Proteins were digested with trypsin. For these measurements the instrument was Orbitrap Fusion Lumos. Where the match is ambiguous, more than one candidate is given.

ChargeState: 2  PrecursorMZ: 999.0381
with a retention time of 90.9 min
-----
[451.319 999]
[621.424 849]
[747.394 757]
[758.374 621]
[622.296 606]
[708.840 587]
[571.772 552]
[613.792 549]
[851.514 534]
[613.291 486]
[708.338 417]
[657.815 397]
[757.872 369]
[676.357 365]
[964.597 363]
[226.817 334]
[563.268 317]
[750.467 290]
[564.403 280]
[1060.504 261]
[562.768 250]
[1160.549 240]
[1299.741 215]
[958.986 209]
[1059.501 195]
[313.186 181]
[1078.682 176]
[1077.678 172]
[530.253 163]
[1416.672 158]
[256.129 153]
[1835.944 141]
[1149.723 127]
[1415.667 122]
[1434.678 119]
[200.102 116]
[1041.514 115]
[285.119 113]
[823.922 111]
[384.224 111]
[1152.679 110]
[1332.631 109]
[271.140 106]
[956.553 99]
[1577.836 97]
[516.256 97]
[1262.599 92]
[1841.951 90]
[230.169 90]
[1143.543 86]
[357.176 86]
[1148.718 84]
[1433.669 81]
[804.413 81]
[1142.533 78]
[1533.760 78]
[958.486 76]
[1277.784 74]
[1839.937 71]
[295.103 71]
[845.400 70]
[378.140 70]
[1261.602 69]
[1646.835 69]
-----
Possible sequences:
* [TMTpro]-DYDFPVPVFVLPER: 90%
Mods: a TMTpro tag on the N-terminus
Share of listed intensity explained: 5%
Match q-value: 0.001
Precursor neutral mass: 1996.062 Da
Fragment ions:
b_4	845.400
y_8	956.553
b_6	1041.514
y_10	1152.679
y_11	1299.741
y_13	1577.836